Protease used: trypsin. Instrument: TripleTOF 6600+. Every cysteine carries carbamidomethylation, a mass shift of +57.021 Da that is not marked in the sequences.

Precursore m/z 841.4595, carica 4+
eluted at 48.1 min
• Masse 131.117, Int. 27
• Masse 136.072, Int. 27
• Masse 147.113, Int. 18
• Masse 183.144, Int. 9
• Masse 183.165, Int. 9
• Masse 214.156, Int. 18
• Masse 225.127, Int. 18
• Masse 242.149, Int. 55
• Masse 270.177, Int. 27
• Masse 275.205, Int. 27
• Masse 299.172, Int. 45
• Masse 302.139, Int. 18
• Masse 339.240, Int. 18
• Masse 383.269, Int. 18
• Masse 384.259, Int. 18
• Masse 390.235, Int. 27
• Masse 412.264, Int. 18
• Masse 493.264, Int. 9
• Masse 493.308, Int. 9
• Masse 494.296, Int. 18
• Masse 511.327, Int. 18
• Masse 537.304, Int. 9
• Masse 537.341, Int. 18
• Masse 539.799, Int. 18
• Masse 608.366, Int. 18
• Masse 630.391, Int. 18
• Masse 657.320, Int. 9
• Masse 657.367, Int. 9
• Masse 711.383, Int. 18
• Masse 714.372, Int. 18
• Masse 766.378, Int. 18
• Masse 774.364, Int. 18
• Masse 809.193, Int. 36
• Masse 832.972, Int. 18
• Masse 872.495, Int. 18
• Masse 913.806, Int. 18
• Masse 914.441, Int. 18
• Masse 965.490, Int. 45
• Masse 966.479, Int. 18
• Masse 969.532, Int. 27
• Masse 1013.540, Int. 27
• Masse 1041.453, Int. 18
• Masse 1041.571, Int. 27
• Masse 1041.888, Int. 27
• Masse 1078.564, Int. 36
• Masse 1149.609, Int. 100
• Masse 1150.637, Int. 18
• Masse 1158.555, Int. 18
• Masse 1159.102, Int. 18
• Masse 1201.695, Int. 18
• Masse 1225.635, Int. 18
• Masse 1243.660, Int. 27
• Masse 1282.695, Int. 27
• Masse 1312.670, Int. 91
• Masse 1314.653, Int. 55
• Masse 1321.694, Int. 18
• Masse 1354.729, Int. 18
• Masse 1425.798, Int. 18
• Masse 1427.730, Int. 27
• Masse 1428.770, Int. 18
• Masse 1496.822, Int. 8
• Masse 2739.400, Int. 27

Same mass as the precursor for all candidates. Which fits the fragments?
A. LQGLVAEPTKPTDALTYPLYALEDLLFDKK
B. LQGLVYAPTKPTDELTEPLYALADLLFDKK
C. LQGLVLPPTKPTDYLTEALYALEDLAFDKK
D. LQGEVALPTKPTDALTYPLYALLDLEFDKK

The answer is C. The counts of b and y ions that match are 9 for A, 7 for B, 17 for C and 8 for D.

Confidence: 99%
Identified fragments:
147.113  y1
214.156  a2
225.127  b2-NH3
242.149  b2
275.205  y2
299.172  b3
390.235  y3
493.308  b5-H2O
494.296  b5-NH3
511.327  b5
537.304  y4
539.799  y9++
913.806  y24+++
965.490  y8
969.532  b18++
1078.564  y9
1149.609  y10
1312.670  y11
1321.694  b24++
1496.822  y13
2739.400  y24